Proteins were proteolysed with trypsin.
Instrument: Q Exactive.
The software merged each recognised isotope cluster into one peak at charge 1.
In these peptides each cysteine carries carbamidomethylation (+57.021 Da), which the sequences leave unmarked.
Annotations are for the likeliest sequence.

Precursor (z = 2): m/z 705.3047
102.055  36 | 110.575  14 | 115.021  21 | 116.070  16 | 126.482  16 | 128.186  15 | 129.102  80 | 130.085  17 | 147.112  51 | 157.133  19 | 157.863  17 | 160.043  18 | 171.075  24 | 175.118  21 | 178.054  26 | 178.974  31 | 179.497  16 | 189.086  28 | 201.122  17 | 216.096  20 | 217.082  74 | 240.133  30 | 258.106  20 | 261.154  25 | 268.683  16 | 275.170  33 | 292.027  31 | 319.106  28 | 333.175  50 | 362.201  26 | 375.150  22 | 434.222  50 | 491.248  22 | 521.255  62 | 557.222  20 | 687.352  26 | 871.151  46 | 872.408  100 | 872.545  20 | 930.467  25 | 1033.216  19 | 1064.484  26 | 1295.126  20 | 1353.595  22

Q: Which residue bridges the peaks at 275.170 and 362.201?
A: The match is serine (S): gap 87.031, residue mass 87.032.

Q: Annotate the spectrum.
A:
- 147.112: y1+ +K
- 275.170: y2+ +Q
- 362.201: y3+ +S
- 491.248: y4+ +E
- 1064.484: y9+
- 217.082: b2+ +TD
- 129.102: y1-H2O+
- 130.085: y1-NH3+
- 189.086: a2+
- 102.055: immonium E

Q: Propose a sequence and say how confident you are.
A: TDESQETQESQK
Confidence in the match: very strong, 99%

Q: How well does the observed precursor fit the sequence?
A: The calculated m/z equals 705.3050; accordingly, the error equals -0.4 ppm.

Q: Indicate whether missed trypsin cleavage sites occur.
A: Missed sites: 0.

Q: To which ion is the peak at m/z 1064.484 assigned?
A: The peak at m/z 1064.484 is y9+: the last 9 residues (SQETQESQK), charge 1+.